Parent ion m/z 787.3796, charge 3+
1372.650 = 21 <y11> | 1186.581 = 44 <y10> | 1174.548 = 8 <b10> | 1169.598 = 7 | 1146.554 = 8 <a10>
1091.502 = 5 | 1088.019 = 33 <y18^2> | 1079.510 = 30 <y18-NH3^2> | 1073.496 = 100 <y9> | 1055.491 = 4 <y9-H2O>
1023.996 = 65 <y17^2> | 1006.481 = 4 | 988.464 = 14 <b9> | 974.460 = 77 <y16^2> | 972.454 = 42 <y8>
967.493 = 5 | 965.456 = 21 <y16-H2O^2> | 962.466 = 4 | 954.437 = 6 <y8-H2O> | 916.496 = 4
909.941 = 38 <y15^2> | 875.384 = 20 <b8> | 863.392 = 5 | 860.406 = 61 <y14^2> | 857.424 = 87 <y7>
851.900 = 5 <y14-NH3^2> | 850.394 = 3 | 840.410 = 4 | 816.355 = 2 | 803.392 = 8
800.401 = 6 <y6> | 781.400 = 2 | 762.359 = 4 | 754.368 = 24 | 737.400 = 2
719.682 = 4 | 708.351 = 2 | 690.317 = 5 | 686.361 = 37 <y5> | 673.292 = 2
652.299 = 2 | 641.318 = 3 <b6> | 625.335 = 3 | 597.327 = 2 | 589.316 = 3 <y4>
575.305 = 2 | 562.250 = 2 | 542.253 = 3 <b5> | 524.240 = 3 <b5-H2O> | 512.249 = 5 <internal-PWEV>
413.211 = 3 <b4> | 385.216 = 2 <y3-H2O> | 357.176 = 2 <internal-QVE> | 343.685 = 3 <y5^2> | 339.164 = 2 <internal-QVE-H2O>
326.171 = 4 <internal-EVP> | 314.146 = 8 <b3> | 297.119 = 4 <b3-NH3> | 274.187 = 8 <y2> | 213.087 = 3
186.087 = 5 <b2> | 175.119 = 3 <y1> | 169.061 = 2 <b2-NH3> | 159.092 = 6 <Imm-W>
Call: GQQVEVPDIWLTDGNPWEVR + a sodium ion in place of a proton (+21.982 Da) (site open) [0.90]
From protein: Alpha-1,4 glucan phosphorylase (PPAR00522_LOCUS10682, A0A7S0V133) | Precursor neutral mass: 2359.117 Da

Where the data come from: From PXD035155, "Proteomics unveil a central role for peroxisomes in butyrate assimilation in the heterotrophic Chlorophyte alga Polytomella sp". The origin of the sample is Polytomella sp. SAG 198.80. Recorded for this sample: strain: SAG 198.80; material: cells; medium: HBP medium with butyrate (1 gC/L); time: exponential growth phase. Enzymatic digestion was performed using trypsin. These spectra were measured on Q Exactive HF.